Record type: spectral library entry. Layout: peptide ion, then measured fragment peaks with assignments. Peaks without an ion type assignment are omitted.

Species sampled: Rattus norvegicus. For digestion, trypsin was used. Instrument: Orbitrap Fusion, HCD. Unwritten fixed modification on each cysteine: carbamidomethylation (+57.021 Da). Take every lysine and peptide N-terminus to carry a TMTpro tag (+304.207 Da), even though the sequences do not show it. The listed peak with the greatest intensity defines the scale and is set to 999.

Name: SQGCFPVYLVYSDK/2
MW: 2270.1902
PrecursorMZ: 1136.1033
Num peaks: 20
120.081 142 immonium F
136.076 84 immonium Y
197.128 178 int(PV)
277.155 80 int(YL)
305.214 391 cleaved tag
360.191 140 int(PVY)
364.251 108 a1
392.246 212 b1
451.320 999 y1
492.310 114 a2
520.305 176 b2
566.346 381 y2
577.326 202 b3
653.379 316 y3
709.361 219 a4
737.356 401 b4
816.441 223 y4
856.430 272 a5
884.426 383 b5
915.512 125 y5
Confidence: very high, 99%

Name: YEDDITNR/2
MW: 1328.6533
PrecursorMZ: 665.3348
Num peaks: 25
136.076 60 immonium Y
157.109 33 y1-H2O
158.093 145 y1-NH3
175.119 439 y1
216.098 49 int(TN)
272.135 313 y2-NH3
289.162 403 y2
305.214 90 cleaved tag
342.093 34 int(EDD-H2O)
360.103 50 int(EDD)
373.183 94 y3-NH3
390.210 109 y3
440.283 73 a1
468.278 130 b1
485.284 84 y4-H2O
486.268 93 y4-NH3
503.294 999 y4
597.321 57 b2
601.294 56 y5-NH3
618.321 628 y5
712.348 162 b3
733.348 126 y6
827.375 455 b4
862.390 31 y7
940.458 58 b5
Confidence: very high, 99%